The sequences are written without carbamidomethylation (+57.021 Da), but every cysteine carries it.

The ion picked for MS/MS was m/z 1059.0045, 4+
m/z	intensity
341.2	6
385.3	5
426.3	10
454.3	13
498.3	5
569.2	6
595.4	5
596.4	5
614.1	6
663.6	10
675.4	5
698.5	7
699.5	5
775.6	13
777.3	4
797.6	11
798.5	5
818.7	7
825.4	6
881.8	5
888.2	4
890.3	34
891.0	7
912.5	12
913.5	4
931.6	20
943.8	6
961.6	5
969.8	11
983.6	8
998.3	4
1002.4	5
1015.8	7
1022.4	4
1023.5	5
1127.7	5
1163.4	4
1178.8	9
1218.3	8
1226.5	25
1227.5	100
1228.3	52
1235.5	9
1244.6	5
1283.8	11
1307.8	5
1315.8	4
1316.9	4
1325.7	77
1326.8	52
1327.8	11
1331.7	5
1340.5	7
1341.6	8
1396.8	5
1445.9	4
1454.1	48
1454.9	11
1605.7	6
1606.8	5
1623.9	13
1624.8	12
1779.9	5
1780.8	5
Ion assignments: none
Candidate peptides: no reliable match
Measured neutral mass: 4231.989 Da

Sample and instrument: Material from Ovis aries was analysed. The sample: strain: Ile-de-France; material: granulosa cells from preovulatory follicles; fraction: gel band 2. Cleavage enzyme: trypsin. Analysis was carried out on LTQ Orbitrap Velos. Fragment masses are of low resolution, good to about 0.5 m/z.